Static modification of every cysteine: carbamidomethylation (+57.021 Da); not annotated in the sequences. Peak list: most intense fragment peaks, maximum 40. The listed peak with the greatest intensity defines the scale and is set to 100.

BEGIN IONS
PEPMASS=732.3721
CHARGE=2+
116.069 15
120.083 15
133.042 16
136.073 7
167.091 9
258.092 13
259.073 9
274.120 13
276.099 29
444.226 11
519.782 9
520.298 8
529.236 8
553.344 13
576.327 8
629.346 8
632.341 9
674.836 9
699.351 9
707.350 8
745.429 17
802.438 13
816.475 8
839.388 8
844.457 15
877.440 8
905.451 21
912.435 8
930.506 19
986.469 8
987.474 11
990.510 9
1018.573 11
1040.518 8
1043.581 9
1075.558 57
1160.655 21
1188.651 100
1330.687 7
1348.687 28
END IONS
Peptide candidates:
- KTFPSALCLGICP (0.99)
Mods: only the fixed ones
Elemental formula: C65H106N16O18S2
Calculated monoisotopic mass: 1462.7312 Da
Precursor error: -1.1 ppm
Explained intensity: 62%
Stretches of unproven order: K1-A6, L9-G10
Identified fragments: 1188.651 (b(11)), 1075.558 (b(10)), 276.099 (y(2)), 1348.687 (b(12)), 905.451 (b(8)), 1160.655 (a(11)), 745.429 (b(7)), 133.042 (immonium C(cam)), 116.069 (y(1)), 120.083 (immonium F), 258.092 (y(2)-H2O), 274.120 (internal-LC), 444.226 (b(8)-H2O++), 632.341 (b(6)), 674.836 (b(12)++), 1330.687 (b(12)-H2O)

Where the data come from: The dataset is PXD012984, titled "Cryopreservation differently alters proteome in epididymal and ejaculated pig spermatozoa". The analysed material came from Sus scrofa domesticus. The sample: material: spermatozoa. Digestion of the proteins employed trypsin. For these measurements the instrument was TripleTOF 5600.